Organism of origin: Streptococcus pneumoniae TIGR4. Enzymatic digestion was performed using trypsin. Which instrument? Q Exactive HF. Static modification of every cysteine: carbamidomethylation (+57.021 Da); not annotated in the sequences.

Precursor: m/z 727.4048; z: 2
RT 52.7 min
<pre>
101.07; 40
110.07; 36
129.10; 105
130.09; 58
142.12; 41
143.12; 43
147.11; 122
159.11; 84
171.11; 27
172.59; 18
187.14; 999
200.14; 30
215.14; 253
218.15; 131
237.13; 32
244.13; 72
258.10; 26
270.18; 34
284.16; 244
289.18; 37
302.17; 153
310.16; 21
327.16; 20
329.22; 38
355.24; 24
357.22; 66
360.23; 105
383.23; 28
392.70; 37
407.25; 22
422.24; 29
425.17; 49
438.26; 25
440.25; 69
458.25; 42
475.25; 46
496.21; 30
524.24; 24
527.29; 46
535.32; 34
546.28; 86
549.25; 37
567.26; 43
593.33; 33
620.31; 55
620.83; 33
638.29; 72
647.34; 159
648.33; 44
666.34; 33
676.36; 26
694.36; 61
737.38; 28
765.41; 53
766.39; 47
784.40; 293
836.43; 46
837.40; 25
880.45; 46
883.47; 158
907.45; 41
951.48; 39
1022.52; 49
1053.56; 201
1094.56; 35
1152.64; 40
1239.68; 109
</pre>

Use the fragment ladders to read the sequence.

Taking the precursor at m/z 727.4048 with its charge of 2+, we get a neutral mass of 1452.795 Da.

y series, read from the C-terminus, beginning at water plus a proton (19.018):
y1 147.11: +128.09 = K
y2 218.15: +71.04 = A
y3 289.18: +71.03 = A
y4 360.23: +71.05 = A
y5 475.25: +115.02 = D
y6 546.28: +71.03 = A
y7 647.34: +101.06 = T
y8 784.40: +137.06 = H
y9 883.47: +99.07 = V
y11 1053.56: +170.09 = maybe A + V, or G + L/I; order not shown
y12 1152.64: +99.08 = V
y13 1239.68: +87.04 = S
Last y ion to MH+: 214.12 = maybe L/I + T; order not shown

b ladder as read from the N-terminus, with a proton (1.007) as the base:
b2 215.14: +214.13 = maybe L/I + T; order not shown
b3 302.17: +87.03 = S
b5 458.25: +156.08 = maybe G + V; order not shown
b? 1094.56: +636.31 = a gap of unknown composition

Joining the ladders at b 458.25 and y 1053.56: 57.00 = G
Joining the ladders at b 458.25 and y 883.47: 113.09 = L/I

The steps fix [214.13 Da]SVGLVHTADAAAK, where a mass stands for residues that they leave open. Leu and Ile weigh the same, so both are written L.

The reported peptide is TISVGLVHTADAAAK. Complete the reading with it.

214.13 = TI (calculated 214.132)
Total: 1452.794 Da calculated, 1452.795 Da from the precursor.

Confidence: very strong
Peak labels: y1 (147.11), y2 (218.15), y3 (289.18), y4 (360.23), y5 (475.25), y6 (546.28), y7 (647.34), y8 (784.40), y8^2+ (392.70), y9 (883.47), y11 (1053.56), y11^2+ (527.29), y12 (1152.64), y13 (1239.68), b2 (215.14), b3 (302.17), b5 (458.25), b11 (1094.56), y1-18 (129.10), y1-17 (130.09), y8-18 (766.39), b3-18 (284.16), b4-18 (383.23), b5-18 (440.25), a2 (187.14), internal GL-28 (143.12), internal GL (171.11), internal VH (237.13), internal SVG (244.13), internal HTAD (425.17), Imm-H (110.07)